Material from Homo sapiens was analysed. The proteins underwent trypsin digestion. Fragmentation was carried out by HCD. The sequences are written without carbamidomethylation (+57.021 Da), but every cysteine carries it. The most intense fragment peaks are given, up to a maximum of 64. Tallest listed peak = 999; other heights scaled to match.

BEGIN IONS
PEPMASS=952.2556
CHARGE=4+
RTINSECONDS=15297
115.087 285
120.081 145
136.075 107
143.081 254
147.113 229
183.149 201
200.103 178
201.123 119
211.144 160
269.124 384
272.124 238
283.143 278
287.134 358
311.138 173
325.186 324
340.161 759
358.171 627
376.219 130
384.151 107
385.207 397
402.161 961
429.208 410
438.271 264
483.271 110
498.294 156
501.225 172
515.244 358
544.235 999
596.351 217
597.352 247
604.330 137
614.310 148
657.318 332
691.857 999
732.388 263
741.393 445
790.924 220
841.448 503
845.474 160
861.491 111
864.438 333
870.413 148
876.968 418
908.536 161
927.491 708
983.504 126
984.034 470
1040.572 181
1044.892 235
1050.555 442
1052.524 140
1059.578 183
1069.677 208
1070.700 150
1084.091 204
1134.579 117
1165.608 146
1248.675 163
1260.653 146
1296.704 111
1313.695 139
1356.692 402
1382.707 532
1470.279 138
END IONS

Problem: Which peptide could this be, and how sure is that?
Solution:
* [Carbamyl]-VGSAADIPINISETDLSLLTATVVPPSGREEPCLLK	almost certain

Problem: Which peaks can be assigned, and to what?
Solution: 147.11 y1 +K, 1382.71 y12, 691.86 y12²⁺, 741.39 y13²⁺ +V, 790.92 y14²⁺ +V, 841.45 y15²⁺ +T, 876.97 y16²⁺ +A, 927.49 y17²⁺ +T, 984.03 y18²⁺ +L, 1040.57 y19²⁺ +L, 1084.09 y20²⁺ +S, 1248.68 y23²⁺ +TDL, 1470.28 y27²⁺, 1050.56 y29³⁺ +PI, 143.08 b1 +[Carbamyl]-V, 200.10 b2 +G, 287.13 b3 +S, 358.17 b4 +A, 429.21 b5 +A, 544.24 b6 +D, 657.32 b7 +I, 732.39 y13-H2O²⁺, 269.12 b3-H2O, 340.16 b4-H2O, 115.09 a1, 183.15 internal-IP-CO, 201.12 internal-IS, 211.14 internal-IP, 325.19 internal-PIN, 438.27 internal-IPIN